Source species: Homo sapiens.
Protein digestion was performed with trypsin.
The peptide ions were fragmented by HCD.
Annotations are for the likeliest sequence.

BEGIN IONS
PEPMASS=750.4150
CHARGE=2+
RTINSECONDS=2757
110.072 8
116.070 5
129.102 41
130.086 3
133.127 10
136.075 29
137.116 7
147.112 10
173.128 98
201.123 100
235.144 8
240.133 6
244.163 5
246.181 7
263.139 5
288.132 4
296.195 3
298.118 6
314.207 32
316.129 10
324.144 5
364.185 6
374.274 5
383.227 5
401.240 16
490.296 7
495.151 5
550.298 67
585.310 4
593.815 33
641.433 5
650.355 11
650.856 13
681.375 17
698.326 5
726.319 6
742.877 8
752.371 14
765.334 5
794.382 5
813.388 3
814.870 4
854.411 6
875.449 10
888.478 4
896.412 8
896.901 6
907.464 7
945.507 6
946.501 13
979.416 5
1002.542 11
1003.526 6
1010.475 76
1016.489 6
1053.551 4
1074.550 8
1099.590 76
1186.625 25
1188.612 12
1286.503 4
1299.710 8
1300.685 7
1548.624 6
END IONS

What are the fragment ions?
201.123 is b(2), 173.128 is a(2), 1099.590 is y(11), 550.298 is y(11)++, 129.102 is y(1)-H2O, 593.815 is y(12)++, 314.207 is b(3), 1186.625 is y(12), 401.240 is b(4), 650.856 is y(13)++ isotope, 650.355 is y(13)++, 1002.542 is y(10), 147.112 is y(1), 1299.710 is y(13), 246.181 is y(2), 374.274 is y(3), 383.227 is b(4)-H2O, 641.433 is y(6), 130.086 is y(1)-NH3, 296.195 is b(3)-H2O

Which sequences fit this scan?
SILSPGGSC(cam)GPIKVK
Confidence: 0.99

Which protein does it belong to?
General transcription factor II-I (GTF2I, P78347), residues 207 to 221.

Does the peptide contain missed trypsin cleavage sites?
1 skipped, after K13.